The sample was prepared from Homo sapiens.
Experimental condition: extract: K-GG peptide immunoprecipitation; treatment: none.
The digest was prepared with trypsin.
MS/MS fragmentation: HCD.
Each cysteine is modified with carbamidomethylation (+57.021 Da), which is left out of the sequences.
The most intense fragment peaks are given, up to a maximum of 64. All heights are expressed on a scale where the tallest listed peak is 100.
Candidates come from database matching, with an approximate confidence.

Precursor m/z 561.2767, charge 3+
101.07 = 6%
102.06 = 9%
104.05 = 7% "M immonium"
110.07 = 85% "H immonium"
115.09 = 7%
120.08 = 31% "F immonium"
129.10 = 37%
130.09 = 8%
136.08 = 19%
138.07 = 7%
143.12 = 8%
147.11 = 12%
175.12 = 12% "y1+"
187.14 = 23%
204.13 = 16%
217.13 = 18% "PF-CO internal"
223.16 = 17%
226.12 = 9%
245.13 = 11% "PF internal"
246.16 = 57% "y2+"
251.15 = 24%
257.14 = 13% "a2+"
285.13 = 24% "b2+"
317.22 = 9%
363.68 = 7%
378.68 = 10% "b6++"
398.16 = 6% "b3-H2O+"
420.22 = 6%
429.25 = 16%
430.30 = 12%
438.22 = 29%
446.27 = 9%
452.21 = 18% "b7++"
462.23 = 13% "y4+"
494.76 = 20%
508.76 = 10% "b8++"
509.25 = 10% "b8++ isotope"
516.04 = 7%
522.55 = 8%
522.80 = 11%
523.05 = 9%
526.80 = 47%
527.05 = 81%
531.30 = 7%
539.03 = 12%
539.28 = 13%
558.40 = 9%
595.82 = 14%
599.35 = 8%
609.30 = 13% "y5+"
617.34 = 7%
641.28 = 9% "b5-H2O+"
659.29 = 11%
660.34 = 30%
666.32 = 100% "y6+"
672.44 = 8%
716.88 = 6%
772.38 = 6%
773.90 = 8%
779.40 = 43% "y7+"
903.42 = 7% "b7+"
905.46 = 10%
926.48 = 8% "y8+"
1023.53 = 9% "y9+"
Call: HFMKDPFLGFTDAR (firm)
Molecular formula: C78H112N20O20S | Theoretical neutral mass: 1680.8082 Da | Neutral mass: 1680.808 Da